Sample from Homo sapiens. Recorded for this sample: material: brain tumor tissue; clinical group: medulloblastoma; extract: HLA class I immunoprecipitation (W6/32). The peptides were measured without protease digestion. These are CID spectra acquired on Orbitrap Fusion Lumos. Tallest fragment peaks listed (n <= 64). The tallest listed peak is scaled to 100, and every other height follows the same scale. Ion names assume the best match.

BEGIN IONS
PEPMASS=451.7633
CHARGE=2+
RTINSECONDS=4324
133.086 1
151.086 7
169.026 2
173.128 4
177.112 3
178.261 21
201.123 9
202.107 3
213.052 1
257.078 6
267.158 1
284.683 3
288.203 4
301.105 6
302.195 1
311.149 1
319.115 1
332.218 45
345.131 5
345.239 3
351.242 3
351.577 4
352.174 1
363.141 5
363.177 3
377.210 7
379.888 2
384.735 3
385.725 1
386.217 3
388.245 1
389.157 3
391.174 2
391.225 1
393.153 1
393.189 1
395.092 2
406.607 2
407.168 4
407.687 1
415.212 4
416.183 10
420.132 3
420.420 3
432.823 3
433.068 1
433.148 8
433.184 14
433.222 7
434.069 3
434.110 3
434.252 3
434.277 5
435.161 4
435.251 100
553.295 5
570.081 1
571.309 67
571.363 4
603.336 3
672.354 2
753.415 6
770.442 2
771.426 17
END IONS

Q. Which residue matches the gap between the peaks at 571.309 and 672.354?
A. The gap amounts to 101.045; the matching residue is threonine (T) at residue mass 101.048.

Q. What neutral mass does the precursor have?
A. It is 901.512 Da, since (m/z − 1.00728) × 2 gives that value.

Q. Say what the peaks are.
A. 332.218 y3, 603.336 y6, 571.309 b6, 672.354 b7, 771.426 b8, 553.295 b6-H2O, 753.415 b8-H2O

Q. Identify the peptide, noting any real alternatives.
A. SVIDGVTVL - firm, 98%

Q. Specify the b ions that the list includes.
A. b6, b7 and b8.

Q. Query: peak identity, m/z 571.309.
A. It is b6 at m/z 571.309: the first 6 residues (SVIDGV), charge 1+.